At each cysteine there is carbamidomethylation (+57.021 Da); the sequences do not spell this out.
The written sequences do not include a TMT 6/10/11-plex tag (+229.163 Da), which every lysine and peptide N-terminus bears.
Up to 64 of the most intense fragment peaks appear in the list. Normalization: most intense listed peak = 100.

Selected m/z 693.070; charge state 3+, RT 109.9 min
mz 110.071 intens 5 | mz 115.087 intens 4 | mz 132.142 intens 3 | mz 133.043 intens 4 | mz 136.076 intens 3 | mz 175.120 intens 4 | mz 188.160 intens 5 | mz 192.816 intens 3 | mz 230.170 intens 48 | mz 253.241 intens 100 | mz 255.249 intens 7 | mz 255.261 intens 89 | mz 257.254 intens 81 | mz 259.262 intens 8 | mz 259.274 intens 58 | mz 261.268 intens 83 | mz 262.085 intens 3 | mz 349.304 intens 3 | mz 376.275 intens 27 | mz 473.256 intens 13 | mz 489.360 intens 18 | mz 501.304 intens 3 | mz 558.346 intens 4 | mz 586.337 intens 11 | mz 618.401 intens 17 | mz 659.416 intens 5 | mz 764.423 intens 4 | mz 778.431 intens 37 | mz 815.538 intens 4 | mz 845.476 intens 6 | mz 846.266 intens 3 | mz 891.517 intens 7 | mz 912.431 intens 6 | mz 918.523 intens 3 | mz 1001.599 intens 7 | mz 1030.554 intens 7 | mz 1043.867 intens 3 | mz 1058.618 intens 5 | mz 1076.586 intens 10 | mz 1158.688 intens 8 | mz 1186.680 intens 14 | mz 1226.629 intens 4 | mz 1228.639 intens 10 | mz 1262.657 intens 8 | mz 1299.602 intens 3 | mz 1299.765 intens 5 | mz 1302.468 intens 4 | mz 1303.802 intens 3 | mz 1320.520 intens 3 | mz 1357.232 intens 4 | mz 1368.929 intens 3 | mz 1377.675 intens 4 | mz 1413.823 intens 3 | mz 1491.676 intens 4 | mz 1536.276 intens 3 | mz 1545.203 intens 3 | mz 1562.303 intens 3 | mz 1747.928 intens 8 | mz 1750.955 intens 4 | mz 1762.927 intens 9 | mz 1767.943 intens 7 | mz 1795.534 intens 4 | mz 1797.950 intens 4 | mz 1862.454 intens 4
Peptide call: LKDADGQICELK, 0.99
Mods: only the fixed ones; Formula: C82[13C]12H160N19[15N]3O27S; Backbone bonds with an ion: 9 of 11; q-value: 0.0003; Protein: Mesencephalic astrocyte-derived neurotrophic factor homolog (MGAL_10B080209, A0A8B6DAP3); Organism: Mytilus galloprovincialis; Observed mass: 2076.188 Da; Residues the ladder does not order: L1-K2, A4-D5
Explained peaks:
133.04  immonium C(cam)
230.17  intact tag
376.28  y1
489.36  y2
501.30  b5++
618.40  y3
778.43  y4
815.54  b3
891.52  y5
1001.60  b5
1058.62  b6
1076.59  y7
1158.69  a7
1186.68  b7
1262.66  y9
1299.77  b8
1377.68  y10

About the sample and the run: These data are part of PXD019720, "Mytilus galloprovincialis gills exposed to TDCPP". Sample from Mytilus galloprovincialis. The peptides result from digestion with trypsin. Measured on LTQ Orbitrap Elite.